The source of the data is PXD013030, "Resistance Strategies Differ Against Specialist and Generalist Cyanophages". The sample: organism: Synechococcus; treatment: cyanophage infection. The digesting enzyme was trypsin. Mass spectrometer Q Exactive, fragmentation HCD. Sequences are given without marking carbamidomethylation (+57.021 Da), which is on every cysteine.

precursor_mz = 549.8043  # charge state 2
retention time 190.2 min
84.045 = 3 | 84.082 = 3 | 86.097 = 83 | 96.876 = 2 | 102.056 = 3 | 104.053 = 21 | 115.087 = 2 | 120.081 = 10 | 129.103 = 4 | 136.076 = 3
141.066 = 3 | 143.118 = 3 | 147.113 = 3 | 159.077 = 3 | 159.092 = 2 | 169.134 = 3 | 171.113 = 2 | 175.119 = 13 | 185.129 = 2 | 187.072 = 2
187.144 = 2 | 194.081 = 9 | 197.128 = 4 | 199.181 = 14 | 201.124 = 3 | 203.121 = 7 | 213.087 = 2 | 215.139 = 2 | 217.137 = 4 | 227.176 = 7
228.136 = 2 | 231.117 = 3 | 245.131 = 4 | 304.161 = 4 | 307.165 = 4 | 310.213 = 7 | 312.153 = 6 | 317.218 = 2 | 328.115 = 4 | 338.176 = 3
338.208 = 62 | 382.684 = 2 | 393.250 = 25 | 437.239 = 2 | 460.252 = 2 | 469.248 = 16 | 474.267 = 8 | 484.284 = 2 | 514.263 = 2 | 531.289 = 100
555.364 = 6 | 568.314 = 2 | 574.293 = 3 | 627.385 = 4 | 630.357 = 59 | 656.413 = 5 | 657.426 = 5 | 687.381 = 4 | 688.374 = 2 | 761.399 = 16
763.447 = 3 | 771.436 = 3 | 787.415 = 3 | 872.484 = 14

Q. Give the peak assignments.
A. 175.12: y1; 304.16: y2; 474.27: y4; 531.29: y5; 630.36: y6; 761.40: y7; 338.21: b3; 469.25: b4; 568.31: b5; 514.26: y5-NH3; 84.05: a1; 197.13: a2; 310.21: a3; 143.12: int. GI-CO; 171.11: int. GI; 199.18: int. LL-CO; 203.12: int. MV-CO; 217.14: int. LM-CO; 227.18: int. LL; 228.14: int. GGI; 231.12: int. MV; 245.13: int. LM; 86.10: imm(L/I); 102.06: imm(E); 104.05: imm(M)

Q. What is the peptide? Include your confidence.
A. [-17.0265]-QLLMVGGIER 99%

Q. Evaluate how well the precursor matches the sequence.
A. +3.4 ppm, based on a calculated m/z of 549.8024.